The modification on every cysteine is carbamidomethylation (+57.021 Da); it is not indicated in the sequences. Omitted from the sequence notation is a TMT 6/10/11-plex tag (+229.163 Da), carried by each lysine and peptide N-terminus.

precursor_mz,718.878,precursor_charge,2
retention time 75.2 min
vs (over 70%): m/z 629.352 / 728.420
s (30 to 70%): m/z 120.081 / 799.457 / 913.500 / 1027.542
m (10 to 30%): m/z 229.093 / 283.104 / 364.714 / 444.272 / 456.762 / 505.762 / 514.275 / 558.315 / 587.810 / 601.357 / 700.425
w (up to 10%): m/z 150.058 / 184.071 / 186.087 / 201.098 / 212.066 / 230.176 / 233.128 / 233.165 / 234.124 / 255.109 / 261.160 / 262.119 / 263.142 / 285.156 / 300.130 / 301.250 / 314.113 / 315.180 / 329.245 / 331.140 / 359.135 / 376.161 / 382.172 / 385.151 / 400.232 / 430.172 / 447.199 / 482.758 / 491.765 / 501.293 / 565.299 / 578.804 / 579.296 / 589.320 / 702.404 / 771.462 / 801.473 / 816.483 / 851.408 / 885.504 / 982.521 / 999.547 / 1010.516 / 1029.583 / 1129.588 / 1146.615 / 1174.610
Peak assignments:
* 120.08 = imm(F)
* 150.06 = y(1)
* 186.09 = internal AN
* 201.10 = internal NN-CO
* 229.09 = internal NN
* 233.17 = internal FL-CO
* 234.12 = internal NF-CO
* 261.16 = internal FL
* 262.12 = internal NF
* 263.14 = y(2)
* 285.16 = internal VAN
* 300.13 = internal ANN
* 301.25 = a(1)
* 329.25 = b(1)
* 376.16 = internal NNF
* 444.27 = b(2)
* 447.20 = internal ANNF
* 501.29 = b(3)
* 558.32 = b(4)
* 601.36 = a(5)
* 629.35 = b(5)
* 700.43 = a(6)
* 728.42 = b(6)
* 771.46 = a(7)
* 799.46 = b(7)
* 885.50 = a(8)
* 913.50 = b(8)
* 999.55 = a(9)
* 1010.52 = b(9)-NH3
* 1027.54 = b(9)
* 1146.62 = a(10)
* 1174.61 = b(10)
Ranked matches:
1) VDGGAVANNFLM, high, 99%
Mods: only the fixed ones; Calculated monoisotopic mass: 1435.7332 Da; Intensity explained: 69%; Taxon: Escherichia coli; Neutral mass: 1435.741 Da; Stretches of unproven order: none

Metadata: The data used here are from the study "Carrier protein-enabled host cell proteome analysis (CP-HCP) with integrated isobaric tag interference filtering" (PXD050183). In terms of species, the sample is from Escherichia coli. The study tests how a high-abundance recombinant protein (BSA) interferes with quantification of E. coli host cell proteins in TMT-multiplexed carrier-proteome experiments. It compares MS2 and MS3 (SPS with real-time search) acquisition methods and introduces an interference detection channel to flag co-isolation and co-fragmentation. Sample conditions: strain: DH5-alpha; material: cell lysate digest; medium: LB broth. The digest was prepared with trypsin. Instrument used: Orbitrap Fusion. Fragmentation used: HCD.